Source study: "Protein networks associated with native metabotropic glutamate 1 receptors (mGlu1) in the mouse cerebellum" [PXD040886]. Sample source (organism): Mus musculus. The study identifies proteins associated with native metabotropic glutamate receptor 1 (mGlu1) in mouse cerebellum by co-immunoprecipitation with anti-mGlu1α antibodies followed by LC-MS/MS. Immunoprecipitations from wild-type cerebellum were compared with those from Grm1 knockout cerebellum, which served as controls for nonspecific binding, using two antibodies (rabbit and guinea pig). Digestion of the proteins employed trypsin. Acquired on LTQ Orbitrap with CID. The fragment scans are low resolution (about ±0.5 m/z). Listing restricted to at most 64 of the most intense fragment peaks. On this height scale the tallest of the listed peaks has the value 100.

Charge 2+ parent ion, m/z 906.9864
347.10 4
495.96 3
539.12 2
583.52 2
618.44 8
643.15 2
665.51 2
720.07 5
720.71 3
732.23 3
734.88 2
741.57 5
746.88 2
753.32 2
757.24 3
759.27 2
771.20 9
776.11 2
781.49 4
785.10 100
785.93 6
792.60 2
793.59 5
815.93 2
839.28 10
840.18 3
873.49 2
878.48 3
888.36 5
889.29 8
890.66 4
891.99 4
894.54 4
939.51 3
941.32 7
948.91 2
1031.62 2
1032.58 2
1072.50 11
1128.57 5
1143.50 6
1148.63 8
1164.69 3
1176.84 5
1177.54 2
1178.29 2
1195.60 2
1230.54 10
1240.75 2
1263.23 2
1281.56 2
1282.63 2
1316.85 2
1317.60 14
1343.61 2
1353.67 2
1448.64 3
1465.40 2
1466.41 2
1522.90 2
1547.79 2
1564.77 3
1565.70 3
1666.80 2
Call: LLVGLSSAMC[+57.0215]YSALVTK, 99%
Mods: carbamidomethylation on C10
Molecular formula: C80H137N19O24S2
Precursor mass error: +3.2 ppm
Bonds covered: 11 of 16
Source protein: Metabotropic glutamate receptor 1 (Grm1, P97772)
Ions assigned: 347.10 y3; 583.52 b6; 618.44 y6; 741.57 b8; 781.49 y7; 785.10 y15-H2O++; 941.32 y8; 1032.58 b10; 1072.50 y9; 1143.50 y10; 1177.54 b11-H2O; 1195.60 b11; 1230.54 y11; 1317.60 y12; 1353.67 b13; 1448.64 b14-H2O; 1547.79 b15-H2O; 1565.70 b15; 1666.80 b16